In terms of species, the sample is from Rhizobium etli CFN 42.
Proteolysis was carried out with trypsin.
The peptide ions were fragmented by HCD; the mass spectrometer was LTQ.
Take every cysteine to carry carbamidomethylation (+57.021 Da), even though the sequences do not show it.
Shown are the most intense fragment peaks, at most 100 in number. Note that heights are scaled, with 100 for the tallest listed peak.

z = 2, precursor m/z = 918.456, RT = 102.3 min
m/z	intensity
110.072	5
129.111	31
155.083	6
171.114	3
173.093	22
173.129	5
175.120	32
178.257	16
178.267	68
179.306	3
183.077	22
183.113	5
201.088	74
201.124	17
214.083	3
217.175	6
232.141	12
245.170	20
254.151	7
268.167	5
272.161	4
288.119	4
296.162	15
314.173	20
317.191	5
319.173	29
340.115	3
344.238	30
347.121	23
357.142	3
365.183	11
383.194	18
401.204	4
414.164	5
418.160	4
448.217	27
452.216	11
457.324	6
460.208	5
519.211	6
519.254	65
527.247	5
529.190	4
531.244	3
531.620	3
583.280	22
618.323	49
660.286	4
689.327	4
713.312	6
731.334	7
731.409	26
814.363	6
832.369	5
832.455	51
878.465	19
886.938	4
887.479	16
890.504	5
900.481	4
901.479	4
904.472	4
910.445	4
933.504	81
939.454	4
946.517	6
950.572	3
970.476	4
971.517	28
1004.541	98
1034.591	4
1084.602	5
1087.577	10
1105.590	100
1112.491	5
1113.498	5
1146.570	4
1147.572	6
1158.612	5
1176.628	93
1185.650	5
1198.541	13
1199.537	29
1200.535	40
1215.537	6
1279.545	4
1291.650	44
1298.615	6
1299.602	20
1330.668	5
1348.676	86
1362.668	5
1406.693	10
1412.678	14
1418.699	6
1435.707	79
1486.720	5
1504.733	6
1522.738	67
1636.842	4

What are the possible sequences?
EALSSGDATATTLVAESGR
Match probability: 0.99

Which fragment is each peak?
1105.590 [y11], 1004.541 [y10], 1176.628 [y12], 1348.676 [y14], 933.504 [y9], 1435.707 [y15], 201.088 [b2], 1522.738 [y16], 519.254 [y5], 832.455 [y8], 618.323 [y6], 1291.650 [y13], 175.120 [y1], 319.173 [y3], 448.217 [y4], 731.409 [y7], 347.121 [SSGD internal], 183.077 [b2-H2O], 173.093 [a2], 314.173 [b3], 383.194 [b4-H2O], 201.124 [LS internal], 296.162 [b3-H2O], 232.141 [y2], 1087.577 [y11-H2O], 254.151 [ALS-H2O internal], 1504.733 [y16-H2O], 713.312 [b8-H2O], 814.363 [b9-H2O], 1158.612 [y12-H2O], 1330.668 [y14-H2O], 527.247 [b6-H2O], 832.369 [b9], 183.113 [LS-H2O internal], 173.129 [LS-CO internal], 272.161 [ALS internal], 660.286 [b7], 288.119 [DAT internal], 401.204 [b4], 171.114 [VA internal]

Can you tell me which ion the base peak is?
m/z 1105.590 is identified as y11, representing the last 11 residues (TATTLVAESGR), charge 1+.

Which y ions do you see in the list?
y1, y2, y3, y4, y5, y6, y7, y8, y9, y10, y11, y12, y13, y14, y15 and y16.

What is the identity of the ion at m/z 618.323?
The identity of the m/z 618.323 peak is y6: the last 6 residues (VAESGR), charge 1+.